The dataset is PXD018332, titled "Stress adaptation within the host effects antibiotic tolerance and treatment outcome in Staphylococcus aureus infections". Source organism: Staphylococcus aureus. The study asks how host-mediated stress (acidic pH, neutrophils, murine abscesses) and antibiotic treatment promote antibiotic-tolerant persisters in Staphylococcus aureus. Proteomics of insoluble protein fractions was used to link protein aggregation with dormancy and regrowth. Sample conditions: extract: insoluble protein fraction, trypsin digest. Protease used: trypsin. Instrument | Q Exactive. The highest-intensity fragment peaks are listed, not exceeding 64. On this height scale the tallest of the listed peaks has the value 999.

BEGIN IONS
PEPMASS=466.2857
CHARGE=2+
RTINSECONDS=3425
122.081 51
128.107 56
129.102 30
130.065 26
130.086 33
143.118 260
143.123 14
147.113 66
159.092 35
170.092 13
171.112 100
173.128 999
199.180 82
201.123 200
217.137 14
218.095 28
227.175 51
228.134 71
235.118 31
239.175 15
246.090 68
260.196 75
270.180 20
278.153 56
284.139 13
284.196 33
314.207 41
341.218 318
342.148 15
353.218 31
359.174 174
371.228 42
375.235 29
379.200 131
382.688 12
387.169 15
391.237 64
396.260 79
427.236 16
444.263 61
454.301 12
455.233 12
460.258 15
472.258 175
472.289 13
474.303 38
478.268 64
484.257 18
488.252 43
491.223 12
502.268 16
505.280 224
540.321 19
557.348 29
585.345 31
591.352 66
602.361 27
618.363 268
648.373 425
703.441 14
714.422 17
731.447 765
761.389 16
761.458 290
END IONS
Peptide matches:
1. GIIGLVTMK (prob. 99%)
Formula: C42H78N10O11S
Precursor error: -0.4 ppm
Share of listed intensity explained: 32%
Bonds covered: 7 of 8
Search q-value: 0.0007
Observed mass: 930.557 Da
Fragment matches: y1-18 = 129.102 | y1-17 = 130.086 | a2 = 143.118 | y1 = 147.113 | b2 = 171.112 | int GLV = 270.180 | y2 = 278.153 | b3 = 284.196 | b4 = 341.218 | int GLVT = 371.228 | y3 = 379.200 | b5 = 454.301 | y4-18 = 460.258 | y4 = 478.268 | y5 = 591.352 | y6 = 648.373 | y7 = 761.458
Likely co-fragmented peptide: SILINMIK, 2+, precursor 466.29. Ions: b2 = 201.123 | y2 = 260.196 | b3 = 314.207 | y3 = 391.237 | y4 = 505.280 | y5 = 618.363 | y6 = 731.447